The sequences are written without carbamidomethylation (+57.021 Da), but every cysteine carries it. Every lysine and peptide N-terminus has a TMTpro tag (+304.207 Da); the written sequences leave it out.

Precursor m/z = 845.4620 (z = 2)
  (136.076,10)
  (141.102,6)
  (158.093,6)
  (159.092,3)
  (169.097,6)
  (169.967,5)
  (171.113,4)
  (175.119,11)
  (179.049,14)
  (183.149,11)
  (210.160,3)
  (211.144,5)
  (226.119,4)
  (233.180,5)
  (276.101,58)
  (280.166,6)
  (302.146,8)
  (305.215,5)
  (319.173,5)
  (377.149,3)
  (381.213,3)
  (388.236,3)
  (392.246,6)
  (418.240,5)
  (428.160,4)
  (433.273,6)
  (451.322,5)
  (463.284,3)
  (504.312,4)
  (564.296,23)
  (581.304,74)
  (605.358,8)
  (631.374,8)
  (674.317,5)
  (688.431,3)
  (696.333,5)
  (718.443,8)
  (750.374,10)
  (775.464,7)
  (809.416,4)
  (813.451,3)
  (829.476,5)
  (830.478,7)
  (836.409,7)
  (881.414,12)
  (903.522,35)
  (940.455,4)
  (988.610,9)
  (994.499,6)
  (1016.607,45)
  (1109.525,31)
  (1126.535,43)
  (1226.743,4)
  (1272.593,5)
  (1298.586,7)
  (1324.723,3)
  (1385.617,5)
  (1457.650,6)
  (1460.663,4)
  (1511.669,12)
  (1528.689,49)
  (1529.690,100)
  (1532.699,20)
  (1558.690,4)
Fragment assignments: y1 +C at 179.049; y2 +P at 276.101; y3 +T at 377.149; y6 +PIS at 674.317; b1 +Q at 433.273; b2 +A at 504.312; b3 +T at 605.358; b4 +L at 718.443; b5 +G at 775.464; b7 +AG at 903.522; b8 +L at 1016.607; b10 +PI at 1226.743; b6-NH3 at 829.476; a8 at 988.610; intact tag at 305.215
Peptide call: QATLGAGLPISTPC
Assignment confidence: firm
Modifications: only the fixed ones; Calculated mass: 1688.9092 Da; Precursor error: +0.1 ppm; From protein: Acetyl-CoA acetyltransferase, mitochondrial (Acat1, Q8QZT1); Residues: 103-116; Species: Mus musculus; Specificity: one end was not made by the enzyme

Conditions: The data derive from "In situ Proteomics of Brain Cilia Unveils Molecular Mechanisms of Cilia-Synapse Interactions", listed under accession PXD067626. Organism of origin: Mus musculus. The sample: extract: streptavidin-enriched biotinylated proteins; fraction: fraction 7. Digested with trypsin. Tandem mass spectra were obtained by HCD.